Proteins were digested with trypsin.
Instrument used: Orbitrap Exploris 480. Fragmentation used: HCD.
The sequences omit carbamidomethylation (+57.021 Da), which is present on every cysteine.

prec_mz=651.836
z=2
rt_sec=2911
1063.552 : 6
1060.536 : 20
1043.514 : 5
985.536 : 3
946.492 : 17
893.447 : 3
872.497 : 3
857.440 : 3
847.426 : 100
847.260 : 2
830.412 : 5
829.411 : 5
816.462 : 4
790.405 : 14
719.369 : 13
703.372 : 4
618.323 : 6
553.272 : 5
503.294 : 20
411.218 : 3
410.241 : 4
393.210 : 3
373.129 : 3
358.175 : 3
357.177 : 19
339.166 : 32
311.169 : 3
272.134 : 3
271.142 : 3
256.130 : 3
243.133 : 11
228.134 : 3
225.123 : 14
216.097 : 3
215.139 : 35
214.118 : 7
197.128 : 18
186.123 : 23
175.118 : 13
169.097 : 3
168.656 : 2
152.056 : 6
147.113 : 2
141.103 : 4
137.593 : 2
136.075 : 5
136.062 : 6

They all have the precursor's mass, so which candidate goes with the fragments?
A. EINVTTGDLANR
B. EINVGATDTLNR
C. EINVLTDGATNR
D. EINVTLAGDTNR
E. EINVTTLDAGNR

B, that is, EINVGATDTLNR.

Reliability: 0.99
Assigned peaks:
- y1, 175.118
- y4, 503.294
- y5, 618.323
- y6, 719.369
- y7, 790.405
- y8, 847.426
- y9, 946.492
- y10, 1060.536
- b2, 243.133
- b3, 357.177
- y2-NH3, 272.134
- y8-H2O, 829.411
- y10-NH3, 1043.514
- b2-H2O, 225.123
- b3-H2O, 339.166
- a2, 215.139
- NV-CO internal, 186.123
- NV internal, 214.118
- IN internal, 228.134
- NVG internal, 271.142
- y8-H2O iso1, 830.412